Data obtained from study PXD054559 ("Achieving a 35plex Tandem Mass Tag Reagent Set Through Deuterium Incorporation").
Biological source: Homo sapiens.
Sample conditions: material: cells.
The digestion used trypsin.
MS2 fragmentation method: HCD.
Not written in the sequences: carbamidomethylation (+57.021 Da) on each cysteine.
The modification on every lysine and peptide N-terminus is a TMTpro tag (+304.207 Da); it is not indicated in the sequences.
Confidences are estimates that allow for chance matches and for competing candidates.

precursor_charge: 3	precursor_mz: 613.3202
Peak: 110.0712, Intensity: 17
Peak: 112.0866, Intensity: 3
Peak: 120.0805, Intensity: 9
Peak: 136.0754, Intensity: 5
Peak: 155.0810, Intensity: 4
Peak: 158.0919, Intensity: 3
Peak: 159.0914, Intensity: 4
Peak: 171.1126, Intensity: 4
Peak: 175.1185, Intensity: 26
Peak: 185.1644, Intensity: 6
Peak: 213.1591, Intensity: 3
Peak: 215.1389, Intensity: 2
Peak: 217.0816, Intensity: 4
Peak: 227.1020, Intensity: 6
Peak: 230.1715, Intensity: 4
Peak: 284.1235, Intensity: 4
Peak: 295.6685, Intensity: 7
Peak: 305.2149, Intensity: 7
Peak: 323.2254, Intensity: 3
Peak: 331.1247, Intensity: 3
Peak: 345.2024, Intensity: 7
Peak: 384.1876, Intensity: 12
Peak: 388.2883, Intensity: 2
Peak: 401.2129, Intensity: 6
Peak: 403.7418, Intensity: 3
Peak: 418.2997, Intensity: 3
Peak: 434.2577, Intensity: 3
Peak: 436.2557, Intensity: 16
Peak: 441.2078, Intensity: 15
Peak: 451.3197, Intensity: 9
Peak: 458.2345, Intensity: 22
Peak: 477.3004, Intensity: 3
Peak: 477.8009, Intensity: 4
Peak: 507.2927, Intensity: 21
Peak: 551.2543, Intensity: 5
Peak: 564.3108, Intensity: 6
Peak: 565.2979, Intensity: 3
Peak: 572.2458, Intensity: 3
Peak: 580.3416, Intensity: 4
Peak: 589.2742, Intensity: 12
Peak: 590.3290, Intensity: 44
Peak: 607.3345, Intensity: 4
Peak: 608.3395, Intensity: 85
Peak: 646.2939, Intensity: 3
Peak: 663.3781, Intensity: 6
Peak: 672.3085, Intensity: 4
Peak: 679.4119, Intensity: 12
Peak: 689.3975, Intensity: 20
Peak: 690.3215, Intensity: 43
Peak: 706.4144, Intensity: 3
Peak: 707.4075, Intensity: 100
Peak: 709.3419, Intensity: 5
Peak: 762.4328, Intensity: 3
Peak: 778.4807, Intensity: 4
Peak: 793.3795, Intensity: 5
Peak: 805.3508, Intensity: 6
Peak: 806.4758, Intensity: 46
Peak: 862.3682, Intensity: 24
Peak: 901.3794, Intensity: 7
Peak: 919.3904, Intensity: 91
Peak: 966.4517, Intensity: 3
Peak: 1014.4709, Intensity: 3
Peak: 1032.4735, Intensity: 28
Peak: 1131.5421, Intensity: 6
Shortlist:
1. MATVVLGGDTMGPER: 99%
Chemical formula: C71[13C]7H133N19[15N]2O25S2 | Monoisotopic mass: 1836.9398 Da | Intensity explained: 84% | Protein: Male-enhanced antigen 1 (MEA1, Q16626) | Residues: 14-28 | Taxon: Homo sapiens | Order taken from the database: P13-E14
Annotation: 175.1185 [y1+], 401.2129 [y3+], 458.2345 [y4+], 589.2742 [y5+], 690.3215 [y6+], 805.3508 [y7+], 862.3682 [y8+], 919.3904 [y9+], 1032.4735 [y10+], 1131.5421 [y11+], 436.2557 [b1+], 507.2927 [b2+], 608.3395 [b3+], 707.4075 [b4+], 806.4758 [b5+], 158.0919 [y1-NH3+], 384.1876 [y3-NH3+], 441.2078 [y4-NH3+], 572.2458 [y5-NH3+], 672.3085 [y6-H2O+], 901.3794 [y9-H2O+], 1014.4709 [y10-H2O+], 590.3290 [b3-H2O+], 689.3975 [b4-H2O+], 580.3416 [a3+], 679.4119 [a4+], 778.4807 [a5+], 155.0810 [int. GP], 171.1126 [int. LG], 185.1644 [int. VL-CO], 213.1591 [int. VL], 217.0816 [int. DT], 227.1020 [int. PE], 284.1235 [int. GPE], 331.1247 [int. GGDT], 112.0866 [imm(R-NH3)], 305.2149 [tag ion]